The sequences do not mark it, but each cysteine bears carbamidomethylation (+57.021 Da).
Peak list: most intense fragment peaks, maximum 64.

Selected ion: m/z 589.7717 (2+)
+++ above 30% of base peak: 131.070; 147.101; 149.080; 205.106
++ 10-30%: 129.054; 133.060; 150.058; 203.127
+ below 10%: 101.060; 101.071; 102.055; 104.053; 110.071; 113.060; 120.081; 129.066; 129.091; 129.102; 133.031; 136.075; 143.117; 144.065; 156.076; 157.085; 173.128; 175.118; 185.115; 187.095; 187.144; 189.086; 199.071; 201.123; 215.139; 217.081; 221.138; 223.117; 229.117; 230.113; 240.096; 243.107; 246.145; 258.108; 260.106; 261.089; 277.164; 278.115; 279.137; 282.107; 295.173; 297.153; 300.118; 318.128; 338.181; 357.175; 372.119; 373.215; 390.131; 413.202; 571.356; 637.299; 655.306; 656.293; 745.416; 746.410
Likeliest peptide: DTTLNGAVEQM
Reliability: 70%
Observed mass: 1177.529 Da
Peak identities:
  150.058 y1 +M
  278.115 y2 +Q
  217.081 b2 +DT
  318.128 b3 +T
  260.106 y2-H2O
  261.089 y2-NH3
  390.131 y3-NH3
  199.071 b2-H2O
  300.118 b3-H2O
  413.202 b4-H2O
  655.306 b7-H2O
  656.293 b7-NH3
  189.086 a2
  101.071 Imm-Q
  102.055 Imm-E
  104.053 Imm-M

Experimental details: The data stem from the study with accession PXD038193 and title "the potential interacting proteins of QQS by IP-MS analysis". The sample under study is from Arabidopsis thaliana. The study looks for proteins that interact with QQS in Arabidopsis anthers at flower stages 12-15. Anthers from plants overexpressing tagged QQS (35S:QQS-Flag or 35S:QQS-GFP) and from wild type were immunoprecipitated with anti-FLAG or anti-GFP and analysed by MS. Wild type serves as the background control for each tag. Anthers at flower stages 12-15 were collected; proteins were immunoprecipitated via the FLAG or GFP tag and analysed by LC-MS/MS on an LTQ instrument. Experimental condition: material: anthers; time: flower stage 12-15; genotype: wild type; extract: anti-GFP immunoprecipitation. The protein sample was treated with trypsin for digestion. Note that the data were acquired on LTQ with HCD fragmentation.